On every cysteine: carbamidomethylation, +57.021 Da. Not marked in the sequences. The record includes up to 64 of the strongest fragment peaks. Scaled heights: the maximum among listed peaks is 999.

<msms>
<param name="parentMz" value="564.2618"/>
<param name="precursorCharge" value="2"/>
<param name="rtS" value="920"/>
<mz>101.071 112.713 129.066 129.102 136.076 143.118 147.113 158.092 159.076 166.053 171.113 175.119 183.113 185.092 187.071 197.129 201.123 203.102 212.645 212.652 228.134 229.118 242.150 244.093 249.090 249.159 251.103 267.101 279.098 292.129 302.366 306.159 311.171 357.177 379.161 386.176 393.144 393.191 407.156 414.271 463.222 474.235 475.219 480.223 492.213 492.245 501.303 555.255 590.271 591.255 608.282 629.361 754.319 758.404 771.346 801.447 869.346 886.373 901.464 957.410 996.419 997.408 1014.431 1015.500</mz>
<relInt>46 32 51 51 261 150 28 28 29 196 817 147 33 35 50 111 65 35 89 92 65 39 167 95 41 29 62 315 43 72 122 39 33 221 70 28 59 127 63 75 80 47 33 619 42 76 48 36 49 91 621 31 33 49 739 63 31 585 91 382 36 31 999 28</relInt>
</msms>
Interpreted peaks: Imm-Q = 101.071 | int. GA = 129.066 | Imm-Y = 136.076 | a2 = 143.118 | y1-NH3 = 158.092 | int. AN[Deamidated]-CO = 159.076 | b2 = 171.113 | y1 = 175.119 | int. AN[Deamidated] = 187.071 | b3 = 242.150 | int. GAN[Deamidated] = 244.093 | int. N[Deamidated]Y-CO = 251.103 | int. N[Deamidated]Y = 279.098 | int. YQ = 292.129 | y2 = 306.159 | b4 = 357.177 | int. YQS = 379.161 | y6 2+ = 386.176 | y3 = 393.191 | int. N[Deamidated]YQ = 407.156 | y4 = 480.223 | prec-H2O 2+ = 555.255 | y5-H2O = 590.271 | y5-NH3 = 591.255 | y5 = 608.282 | y6-NH3 = 754.319 | y6 = 771.346 | y7-NH3 = 869.346 | y7 = 886.373 | y8 = 957.410 | y9-H2O = 996.419 | y9-NH3 = 997.408 | y9 = 1014.431
Proposed peptide: LGAN[Deamidated]YQSSMR
Chance of being right: 99%
Matched intensity: 76%; Backbone bonds with an ion: 9 of 9; Order taken from the database: none

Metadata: Material from Legionella pneumophila was analysed. Protein cleavage by trypsin. The instrument was Q Exactive, and the fragmentation method was HCD.